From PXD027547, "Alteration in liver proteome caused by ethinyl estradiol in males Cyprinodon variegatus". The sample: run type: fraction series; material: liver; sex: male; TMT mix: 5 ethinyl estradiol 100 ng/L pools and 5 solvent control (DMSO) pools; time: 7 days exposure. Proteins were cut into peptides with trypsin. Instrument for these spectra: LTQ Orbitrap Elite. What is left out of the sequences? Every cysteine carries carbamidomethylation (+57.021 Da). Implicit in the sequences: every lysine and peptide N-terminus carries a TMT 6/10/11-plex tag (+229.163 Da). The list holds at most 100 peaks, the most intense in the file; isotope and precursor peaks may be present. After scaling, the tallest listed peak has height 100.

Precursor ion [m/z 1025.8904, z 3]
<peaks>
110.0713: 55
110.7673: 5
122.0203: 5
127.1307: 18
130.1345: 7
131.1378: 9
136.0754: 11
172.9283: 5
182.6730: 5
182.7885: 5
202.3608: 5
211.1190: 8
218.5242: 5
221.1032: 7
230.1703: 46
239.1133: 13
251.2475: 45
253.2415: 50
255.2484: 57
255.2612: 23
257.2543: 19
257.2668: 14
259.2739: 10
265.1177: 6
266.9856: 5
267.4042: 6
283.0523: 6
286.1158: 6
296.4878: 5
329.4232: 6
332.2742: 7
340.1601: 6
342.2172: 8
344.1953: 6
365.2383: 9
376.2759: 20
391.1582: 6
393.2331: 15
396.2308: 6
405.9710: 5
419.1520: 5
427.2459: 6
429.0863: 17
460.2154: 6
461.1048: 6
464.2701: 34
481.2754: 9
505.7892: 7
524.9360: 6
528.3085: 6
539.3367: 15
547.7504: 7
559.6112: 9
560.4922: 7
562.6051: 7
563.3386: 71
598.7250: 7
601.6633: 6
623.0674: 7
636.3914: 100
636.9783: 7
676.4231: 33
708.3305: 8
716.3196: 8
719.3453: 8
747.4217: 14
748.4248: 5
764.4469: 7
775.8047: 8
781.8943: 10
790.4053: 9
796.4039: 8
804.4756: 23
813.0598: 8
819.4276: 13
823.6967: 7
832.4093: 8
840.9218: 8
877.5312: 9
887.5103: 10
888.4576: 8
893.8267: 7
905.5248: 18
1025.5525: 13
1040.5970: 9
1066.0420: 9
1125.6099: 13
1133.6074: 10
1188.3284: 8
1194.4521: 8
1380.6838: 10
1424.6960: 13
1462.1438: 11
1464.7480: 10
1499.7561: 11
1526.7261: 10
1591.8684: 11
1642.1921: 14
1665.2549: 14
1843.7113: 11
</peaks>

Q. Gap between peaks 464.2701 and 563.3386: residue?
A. A residue mass of 99.0684, that of valine (V), matches the observed gap of 99.0685.

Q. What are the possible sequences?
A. YAVIQTYGDTTHTLIEYLQPYK, near certain, 99%

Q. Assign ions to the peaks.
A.
110.0713 immonium H
127.1307 reporter ion
130.1345 reporter ion
131.1378 reporter ion
136.0754 immonium Y
230.1703 cleaved tag
340.1601 TTH internal
365.2383 a1
376.2759 y1
393.2331 b1
464.2701 b2
539.3367 y2
563.3386 b3
636.3914 y3
676.4231 b4
747.4217 y4-17
748.4248 y4-17 isotope
764.4469 y4
781.8943 b12-17^2
790.4053 b12^2
804.4756 b5
832.4093 b13-17^2
840.9218 b13^2
877.5312 y5
887.5103 b6-18
888.4576 b14-18^2
905.5248 b6
1040.5970 y6
1125.6099 b8

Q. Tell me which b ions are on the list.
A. b1, b2, b3, b4, b5, b6, b8, b12 and b13.

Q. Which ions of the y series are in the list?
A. y1, y2, y3, y4, y5 and y6.

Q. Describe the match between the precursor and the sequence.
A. The m/z calculates to 1025.8863, so the error is +4.0 ppm.